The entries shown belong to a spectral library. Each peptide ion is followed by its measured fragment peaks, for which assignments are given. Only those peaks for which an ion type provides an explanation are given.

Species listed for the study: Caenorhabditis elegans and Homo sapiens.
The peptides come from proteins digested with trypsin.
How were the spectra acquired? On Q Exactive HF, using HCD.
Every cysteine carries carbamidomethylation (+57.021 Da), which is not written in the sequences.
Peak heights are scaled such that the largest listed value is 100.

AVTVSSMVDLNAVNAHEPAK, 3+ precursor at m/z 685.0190
143.118=100.0 = a2
147.113=25.5 = y1
171.113=68.1 = b2
201.123=50.4 = y2-NH3
218.151=11.7 = y2
254.150=52.7 = b3-H2O
272.160=34.4 = b3
288.101=28.5 = int(SSM-H2O)
288.156=7.4 = int(TVS)
306.112=16.2 = int(SSM)
315.203=46.3 = y3
346.142=10.3 = int(MVD)
353.219=18.7 = b4-H2O
426.233=9.8 = y4-H2O
444.245=9.1 = y4
452.189=12.6 = int(NAHE)
581.306=16.7 = y5
639.824=8.6 = y12(2+)
652.338=10.8 = y6
766.385=34.3 = y7
865.453=22.9 = y8
936.490=21.0 = y9
1033.505=8.1 = y10-NH3
1050.535=34.2 = y10
1163.616=15.6 = y11
1261.608=8.1 = y12-NH3
1278.646=32.8 = y12
1377.700=13.7 = y13
Assignment confidence: confident

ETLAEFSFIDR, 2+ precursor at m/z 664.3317
102.056=21.9 = a1
112.087=6.8 = Imm-R-NH3
120.081=100.0 = Imm-F
175.119=68.5 = y1
203.103=21.0 = a2
213.087=44.7 = b2-H2O
231.096=18.8 = b2
290.146=9.1 = y2
314.170=9.1 = int(LAE)
326.171=41.1 = b3-H2O
344.183=9.3 = b3
397.209=14.3 = b4-H2O
403.230=8.0 = y3
550.299=11.6 = y4
637.330=32.8 = y5
784.401=51.7 = y6
895.424=8.3 = y7-H2O
913.441=42.6 = y7
984.480=50.3 = y8
1097.561=17.8 = y9
Assignment confidence: confident

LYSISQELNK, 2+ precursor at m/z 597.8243
84.045=11.4 = Imm-E-H2O
84.081=17.2 = Imm-K-NH3
86.097=100.0 = Imm-L/I
87.056=4.2 = Imm-N
101.072=9.7 = Imm-Q
102.055=13.4 = Imm-E
129.102=29.5 = y1-H2O
130.087=10.6 = y1-NH3
136.076=77.1 = Imm-Y
147.113=24.9 = y1
244.130=3.3 = y2-NH3
249.160=53.0 = a2
261.155=8.8 = y2
277.155=13.8 = b2
345.139=11.3 = int(SQE)
346.178=10.2 = b3-H2O
364.186=5.2 = b3
374.239=6.2 = y3
458.221=3.3 = int(ISQE)
503.283=3.7 = y4
718.376=13.3 = y6
831.456=5.1 = y7
918.491=21.8 = y8
1081.558=3.1 = y9
Assignment confidence: confident

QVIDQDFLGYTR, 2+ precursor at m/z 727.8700
101.072=19.8 = a1
120.081=26.7 = Imm-F
136.076=100.0 = Imm-Y
158.093=5.5 = y1-NH3
171.113=8.7 = int(LG)
175.119=32.1 = y1
185.165=17.0 = int(VI-CO)
193.097=11.0 = int(GY-CO)
200.140=88.5 = a2
201.123=12.8 = int(ID-CO)
210.124=31.5 = b2-H2O
211.108=11.5 = b2-NH3
213.160=11.2 = int(VI)
221.092=5.4 = int(GY)
228.134=47.0 = b2
229.117=13.0 = int(ID)
237.123=6.4 = int(YT-CO)
244.093=12.3 = int(DQ)
259.141=5.4 = y2-NH3
265.119=6.8 = int(YT)
276.165=10.6 = y2
323.209=7.7 = b3-H2O
324.192=7.3 = b3-NH3
341.219=5.9 = b3
359.119=12.6 = int(DQD)
438.236=13.4 = b4-H2O
439.226=9.5 = y3
496.253=28.8 = y4
609.339=15.5 = y5
718.862=18.2 = prec-H2O(2+)
756.406=33.8 = y6
871.432=23.8 = y7
982.459=13.1 = y8-NH3
999.489=25.3 = y8
1114.518=41.2 = y9
1227.602=43.6 = y10
Assignment confidence: confident

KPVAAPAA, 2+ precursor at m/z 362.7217
70.066=94.7 = Imm-P
72.081=22.4 = Imm-V
84.081=20.0 = Imm-K-NH3
90.056=41.3 = y1
101.108=4.2 = a1
143.082=1.6 = y2-H2O
161.092=3.8 = y2
226.156=3.6 = b2
240.134=4.1 = y3-H2O
258.145=23.8 = y3
268.165=5.6 = int(PVA)
282.679=1.9 = b6(2+)
307.213=4.8 = b3-H2O
325.223=6.2 = b3
329.182=1.8 = y4
339.203=9.1 = int(PVAA)
396.264=7.8 = b4
439.304=2.3 = a5
467.298=100.0 = b5
564.348=3.2 = b6
607.396=2.7 = a7
635.388=8.8 = b7
Assignment confidence: confident